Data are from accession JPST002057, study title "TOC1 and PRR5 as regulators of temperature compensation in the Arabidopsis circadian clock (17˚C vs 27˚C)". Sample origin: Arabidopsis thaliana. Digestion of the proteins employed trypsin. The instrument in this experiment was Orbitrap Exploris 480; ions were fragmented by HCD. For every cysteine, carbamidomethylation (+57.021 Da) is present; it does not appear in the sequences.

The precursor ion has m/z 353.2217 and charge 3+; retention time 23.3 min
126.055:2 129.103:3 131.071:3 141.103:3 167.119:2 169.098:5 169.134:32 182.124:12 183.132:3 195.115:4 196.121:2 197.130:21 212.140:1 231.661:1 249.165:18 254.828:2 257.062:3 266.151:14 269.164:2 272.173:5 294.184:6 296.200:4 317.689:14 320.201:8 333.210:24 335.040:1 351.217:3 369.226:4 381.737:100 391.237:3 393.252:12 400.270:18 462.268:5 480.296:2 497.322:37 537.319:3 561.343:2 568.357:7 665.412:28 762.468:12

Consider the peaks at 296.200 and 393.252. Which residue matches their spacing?
That is a gap of 97.052, so it matches proline (P) (residue mass 97.053).

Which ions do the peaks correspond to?
129.103 (y1-H2O), 141.103 (int. PA-CO), 167.119 (int. PP-CO), 169.098 (int. PA), 169.134 (a2), 195.115 (int. PP), 197.130 (b2), 249.165 (y4++), 254.828 (y7+++), 266.151 (int. PPA), 294.184 (int. PVP), 296.200 (b3), 320.201 (y9+++), 333.210 (y6++), 351.217 (int. PPR), 381.737 (y7++), 391.237 (int. PVPP), 393.252 (b4), 400.270 (y3), 480.296 (y4-NH3), 497.322 (y4), 561.343 (b6), 568.357 (y5), 665.412 (y6), 762.468 (y7)

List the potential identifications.
VPVPPAPPRK
Conf.: 0.99